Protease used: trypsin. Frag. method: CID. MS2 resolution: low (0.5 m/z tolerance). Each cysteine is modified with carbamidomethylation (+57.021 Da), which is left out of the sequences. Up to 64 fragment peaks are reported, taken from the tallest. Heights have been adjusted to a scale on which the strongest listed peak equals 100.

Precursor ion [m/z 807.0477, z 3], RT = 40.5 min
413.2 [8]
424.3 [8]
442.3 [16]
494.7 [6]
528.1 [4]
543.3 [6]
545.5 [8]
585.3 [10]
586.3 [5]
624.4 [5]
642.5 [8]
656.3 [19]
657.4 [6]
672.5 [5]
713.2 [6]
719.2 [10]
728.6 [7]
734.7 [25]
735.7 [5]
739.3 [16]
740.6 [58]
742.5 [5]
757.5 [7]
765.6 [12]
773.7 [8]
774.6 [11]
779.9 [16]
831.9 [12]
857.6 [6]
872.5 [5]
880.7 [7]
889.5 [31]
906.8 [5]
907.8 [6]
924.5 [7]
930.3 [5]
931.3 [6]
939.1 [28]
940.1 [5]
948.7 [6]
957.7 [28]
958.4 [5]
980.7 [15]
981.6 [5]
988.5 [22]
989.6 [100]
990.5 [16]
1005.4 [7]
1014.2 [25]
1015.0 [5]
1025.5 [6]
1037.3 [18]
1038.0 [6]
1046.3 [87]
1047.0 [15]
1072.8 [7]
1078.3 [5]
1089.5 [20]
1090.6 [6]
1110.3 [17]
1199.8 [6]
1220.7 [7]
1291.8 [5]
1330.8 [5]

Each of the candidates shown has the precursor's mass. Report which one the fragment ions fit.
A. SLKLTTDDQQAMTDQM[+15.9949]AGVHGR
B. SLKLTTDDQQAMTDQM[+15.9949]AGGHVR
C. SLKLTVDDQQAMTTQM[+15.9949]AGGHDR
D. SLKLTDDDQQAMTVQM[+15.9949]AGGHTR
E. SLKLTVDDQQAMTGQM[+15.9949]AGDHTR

SLKLTVDDQQAMTGQM[+15.9949]AGDHTR (E). Matching b and y ions: 9 for A, 9 for B, 21 for C, 9 for D and 26 for E.

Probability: 0.99
Identified fragments: 413.2 -> y3, 424.3 -> b4-H2O, 442.3 -> b4, 494.7 -> y9^2+, 543.3 -> b5, 585.3 -> y5, 586.3 -> y5 13C, 624.4 -> b6-H2O, 642.5 -> b6, 656.3 -> y6, 657.4 -> y6 13C, 740.6 -> y20^3+, 757.5 -> b7, 774.6 -> y14^2+, 831.9 -> y15^2+, 872.5 -> b8, 889.5 -> y16^2+, 931.3 -> y8, 939.1 -> y17^2+, 980.7 -> y18-H2O^2+, 988.5 -> y9, 989.6 -> y18^2+, 1046.3 -> y19^2+, 1089.5 -> y10, 1090.6 -> y10 13C, 1110.3 -> y20^2+, 1199.8 -> b11, 1220.7 -> y11